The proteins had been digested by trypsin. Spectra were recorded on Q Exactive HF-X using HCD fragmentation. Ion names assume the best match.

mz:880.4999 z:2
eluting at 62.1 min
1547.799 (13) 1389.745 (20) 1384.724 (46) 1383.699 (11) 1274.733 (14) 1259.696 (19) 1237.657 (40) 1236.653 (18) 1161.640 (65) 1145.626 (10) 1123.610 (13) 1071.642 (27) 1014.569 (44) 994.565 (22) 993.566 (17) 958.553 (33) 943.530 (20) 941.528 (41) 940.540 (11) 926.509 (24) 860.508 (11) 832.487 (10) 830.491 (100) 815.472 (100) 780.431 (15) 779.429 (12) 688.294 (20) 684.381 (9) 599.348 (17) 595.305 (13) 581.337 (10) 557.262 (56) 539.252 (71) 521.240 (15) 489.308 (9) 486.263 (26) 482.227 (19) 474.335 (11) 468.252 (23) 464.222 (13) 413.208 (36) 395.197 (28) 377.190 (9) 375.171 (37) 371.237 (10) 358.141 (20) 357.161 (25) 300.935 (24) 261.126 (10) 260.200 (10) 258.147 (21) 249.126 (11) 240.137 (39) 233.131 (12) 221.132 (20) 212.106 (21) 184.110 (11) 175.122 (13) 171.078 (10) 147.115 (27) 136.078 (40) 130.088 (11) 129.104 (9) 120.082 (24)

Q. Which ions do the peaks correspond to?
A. 147.12 -> y1+ +K, 489.31 -> y4+ +QLT, 815.47 -> y7+ +PTQ, 943.53 -> y8+ +Q, 1014.57 -> y9+ +A, 1161.64 -> y10+ +F, 1274.73 -> y11+ +I, 1389.75 -> y12+ +D, 258.15 -> b3+ +GSL, 371.24 -> b4+ +L, 486.26 -> b5+ +D, 599.35 -> b6+ +I, 129.10 -> y1-H2O+, 130.09 -> y1-NH3+, 926.51 -> y8-NH3+, 240.14 -> b3-H2O+, 468.25 -> b5-H2O+, 581.34 -> b6-H2O+, 120.08 -> F immonium

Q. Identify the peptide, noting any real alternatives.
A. GSLLDIFAQPTQQLTK, probability 90%
Probably co-isolated: NPYFNELTALYWAR (2+), giving 175.12 -> y1+, 212.11 -> b2+, 375.17 -> b3+, 595.31 -> y4+, 779.43 -> y6+, 993.57 -> y8+, 1236.65 -> y10+